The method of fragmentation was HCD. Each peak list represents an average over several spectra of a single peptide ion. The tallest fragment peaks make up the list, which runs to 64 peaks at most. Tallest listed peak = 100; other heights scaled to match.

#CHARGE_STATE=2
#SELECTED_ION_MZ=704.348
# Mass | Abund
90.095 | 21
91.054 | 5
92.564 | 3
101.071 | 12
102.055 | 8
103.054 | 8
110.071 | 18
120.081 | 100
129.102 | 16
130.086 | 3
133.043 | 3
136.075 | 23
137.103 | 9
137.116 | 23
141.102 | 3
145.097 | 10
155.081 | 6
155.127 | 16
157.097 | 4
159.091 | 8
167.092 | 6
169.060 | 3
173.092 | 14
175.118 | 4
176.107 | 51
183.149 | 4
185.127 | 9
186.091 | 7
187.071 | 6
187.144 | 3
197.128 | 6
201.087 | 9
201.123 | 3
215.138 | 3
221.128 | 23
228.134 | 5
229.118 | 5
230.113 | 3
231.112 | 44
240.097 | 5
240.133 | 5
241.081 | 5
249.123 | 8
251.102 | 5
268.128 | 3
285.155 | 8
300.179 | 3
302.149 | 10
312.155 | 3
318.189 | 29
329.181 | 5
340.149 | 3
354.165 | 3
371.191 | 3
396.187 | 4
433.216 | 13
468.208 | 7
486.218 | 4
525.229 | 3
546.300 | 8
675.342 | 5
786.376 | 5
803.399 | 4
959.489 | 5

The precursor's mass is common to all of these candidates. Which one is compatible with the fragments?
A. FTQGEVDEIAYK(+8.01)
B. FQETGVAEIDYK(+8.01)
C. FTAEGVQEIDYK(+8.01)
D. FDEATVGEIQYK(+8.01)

Option C.

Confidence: 0.99
Peak assignments: 120.081 imm F | 231.112 b2-18 | 318.189 y2 | 136.075 imm Y | 137.116 y1-18 | 221.128 a2 | 155.127 y1 | 129.102 internal-GV-28 | 173.092 internal-TA | 433.216 y3 | 101.071 imm Q | 145.097 internal-TA-28 | 302.149 b3-18 | 201.087 internal-AE | 285.155 internal-GVQ | 546.300 y4 | 102.055 imm E | 249.123 b2 | 187.071 internal-EG | 155.081 internal-TA-18 | 959.489 y8 | 675.342 y5 | 229.118 internal-ID | 228.134 internal-VQ | 786.376 y6-17 | 157.097 internal-GV | 486.218 internal-QEID | 803.399 y6 | 371.191 internal-QEI | 169.060 internal-EG-18 | 201.123 internal-ID-28 | 300.179 y2-18